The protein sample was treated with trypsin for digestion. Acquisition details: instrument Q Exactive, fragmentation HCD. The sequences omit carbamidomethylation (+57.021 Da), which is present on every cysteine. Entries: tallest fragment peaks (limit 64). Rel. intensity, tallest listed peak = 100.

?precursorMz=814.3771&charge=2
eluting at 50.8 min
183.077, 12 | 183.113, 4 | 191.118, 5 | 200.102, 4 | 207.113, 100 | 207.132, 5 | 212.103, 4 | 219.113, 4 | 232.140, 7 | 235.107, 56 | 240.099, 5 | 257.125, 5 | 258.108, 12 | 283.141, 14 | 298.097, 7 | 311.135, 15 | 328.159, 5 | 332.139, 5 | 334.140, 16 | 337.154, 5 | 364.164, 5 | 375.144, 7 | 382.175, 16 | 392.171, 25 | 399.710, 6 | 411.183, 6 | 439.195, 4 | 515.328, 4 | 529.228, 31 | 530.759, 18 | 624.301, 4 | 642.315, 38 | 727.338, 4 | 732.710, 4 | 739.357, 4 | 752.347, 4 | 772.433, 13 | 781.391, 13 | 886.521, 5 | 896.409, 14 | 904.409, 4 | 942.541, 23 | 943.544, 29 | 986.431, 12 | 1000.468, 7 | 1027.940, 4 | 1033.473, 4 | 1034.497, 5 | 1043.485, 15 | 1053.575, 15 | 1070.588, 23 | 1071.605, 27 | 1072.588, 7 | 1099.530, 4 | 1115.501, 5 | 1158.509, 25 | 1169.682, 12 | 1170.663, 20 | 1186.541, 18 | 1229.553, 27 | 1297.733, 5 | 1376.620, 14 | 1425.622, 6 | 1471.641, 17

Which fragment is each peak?
191.118	internal-FA-CO
207.113	a2+
219.113	internal-FA
232.140	y2+
235.107	b2+
298.097	internal-HC
334.140	internal-FAD
364.164	b3-H2O+
375.144	y3-NH3+
382.175	b3+
392.171	y3+
399.710	y6++
411.183	internal-LHC
529.228	y4+
530.759	y8++
642.315	y5+
781.391	y6-NH3+
896.409	y7-NH3+
986.431	b8+
1043.485	y8-NH3+
1099.530	b9+
1158.509	y9-NH3+
1229.553	y10-NH3+
1376.620	y11-NH3+

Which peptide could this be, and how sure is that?
SFFADFDRLHCGR (0.99)
Apparently also in the isolation window: EAGAQVQGLQEVLQR, 2+, precursor 813.44. Ions: b3+ 258.108, y4+ 515.328, y6+ 772.433, y8+ 942.541, y9+ 1070.588